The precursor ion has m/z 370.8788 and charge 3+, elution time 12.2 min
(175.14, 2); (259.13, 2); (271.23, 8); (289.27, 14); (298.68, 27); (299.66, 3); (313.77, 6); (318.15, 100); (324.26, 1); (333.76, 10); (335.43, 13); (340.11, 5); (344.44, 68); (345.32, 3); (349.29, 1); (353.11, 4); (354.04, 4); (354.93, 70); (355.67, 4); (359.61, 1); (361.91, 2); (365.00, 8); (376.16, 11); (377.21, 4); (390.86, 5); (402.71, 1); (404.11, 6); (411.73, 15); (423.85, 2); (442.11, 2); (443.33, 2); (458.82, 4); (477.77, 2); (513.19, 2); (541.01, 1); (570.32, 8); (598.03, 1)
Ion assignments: 289.27 -> y2 +NR; 404.11 -> y3 +D; 335.43 -> y6++ +AGH; 513.19 -> b3 +(tmt)-VLA; 570.32 -> b4 +G; 411.73 -> b6++ +HD; 365.00 -> prec-H2O+++
First choice: (tmt)-VLAGHDNR
Chance of being right: 99%
Modified residues: a TMT 6/10/11-plex tag on the N-terminus | Chemical formula: C44[13C]4H80N15[15N]O14 | Theoretical neutral mass: 1109.6144 Da | Share of listed intensity explained: 15% | Bonds covered: 5 of 7 | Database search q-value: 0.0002 | Precursor neutral mass: 1109.615 Da | Cleavage: one end was not made by the enzyme | Order not fixed by the main ion series: V1-L2, N7-R8

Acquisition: Species: Mus musculus. Protease: trypsin. The spectra were recorded with CID fragmentation. Fragment masses are of low resolution, good to about 0.5 m/z.